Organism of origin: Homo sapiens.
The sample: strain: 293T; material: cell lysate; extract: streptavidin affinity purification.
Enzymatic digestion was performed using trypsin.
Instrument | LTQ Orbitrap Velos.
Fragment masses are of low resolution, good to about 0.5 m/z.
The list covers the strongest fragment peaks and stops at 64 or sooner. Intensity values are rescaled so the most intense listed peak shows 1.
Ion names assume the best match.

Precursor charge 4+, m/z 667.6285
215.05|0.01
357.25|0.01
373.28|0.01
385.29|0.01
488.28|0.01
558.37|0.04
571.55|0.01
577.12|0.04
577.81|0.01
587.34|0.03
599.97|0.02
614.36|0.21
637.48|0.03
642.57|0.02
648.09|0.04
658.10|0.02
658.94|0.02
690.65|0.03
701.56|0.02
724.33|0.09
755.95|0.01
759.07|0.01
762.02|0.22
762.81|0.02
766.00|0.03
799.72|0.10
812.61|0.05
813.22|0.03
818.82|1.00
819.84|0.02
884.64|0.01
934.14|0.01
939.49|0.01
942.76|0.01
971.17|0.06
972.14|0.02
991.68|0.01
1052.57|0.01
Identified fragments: 587.34 y5, 558.37 y9++, 637.48 y11++ +GT, 577.12 y15+++, 971.17 y17++ +PD, 690.65 y18+++ +K, 724.33 y19+++ +T, 762.02 y20+++ +L, 818.82 y22+++ +GI, 766.00 b21+++, 799.72 y21+++ or y14-H2O++
Top candidate: TIGILTKPDLVDKGTEDK[+57.0215]VVDVVR [tentative, 45%] or TIGILTKPDLVDKGTED[+57.0215]KVVDVVR [speculative, 15%] or TIGILTKPDLVDKGTE[+57.0215]DKVVDVVR [speculative, 10%] or TIGILTKPDLVDK[+57.0215]GTEDKVVDVVR [speculative, 5%] or another sequence or form [speculative, 25%]
The site of the modification is ambiguous.
Measured neutral mass: 2666.485 Da